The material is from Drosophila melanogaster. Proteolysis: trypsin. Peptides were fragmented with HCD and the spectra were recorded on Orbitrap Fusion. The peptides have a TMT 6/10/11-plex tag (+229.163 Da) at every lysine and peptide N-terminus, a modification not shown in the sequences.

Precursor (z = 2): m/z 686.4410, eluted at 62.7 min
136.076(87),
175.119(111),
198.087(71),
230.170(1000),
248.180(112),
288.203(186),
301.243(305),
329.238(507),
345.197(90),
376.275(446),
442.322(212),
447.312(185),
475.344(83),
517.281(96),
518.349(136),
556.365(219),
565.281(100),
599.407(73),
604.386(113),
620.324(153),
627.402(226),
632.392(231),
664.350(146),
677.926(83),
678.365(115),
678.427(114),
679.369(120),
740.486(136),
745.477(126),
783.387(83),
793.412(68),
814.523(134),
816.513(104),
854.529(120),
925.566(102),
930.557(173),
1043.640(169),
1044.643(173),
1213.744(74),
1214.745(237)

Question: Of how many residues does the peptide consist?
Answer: A total of 9 residues.

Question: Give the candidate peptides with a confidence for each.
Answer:
1. VINALNAAK - 0.99

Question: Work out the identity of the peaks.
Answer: 230.170 (whole tag), 301.243 (a1), 329.238 (b1), 376.275 (y1), 442.322 (b2), 447.312 (y2), 518.349 (y3), 556.365 (b3), 599.407 (a4), 627.402 (b4), 632.392 (y4), 677.926 (prec-NH3²⁺), 678.427 (prec-NH3²⁺+i), 740.486 (b5), 745.477 (y5), 816.513 (y6), 854.529 (b6), 925.566 (b7), 930.557 (y7), 1043.640 (y8), 1044.643 (y8+i)

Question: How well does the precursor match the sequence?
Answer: We calculate m/z 686.4398, so the error is +1.7 ppm.

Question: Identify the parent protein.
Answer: Cation-transporting ATPase (anne, A8DZ26), residues 884 to 892; it is shared, with other genes numbering 1.

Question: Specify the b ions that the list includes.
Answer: b1, b2, b3, b4, b5, b6 and b7.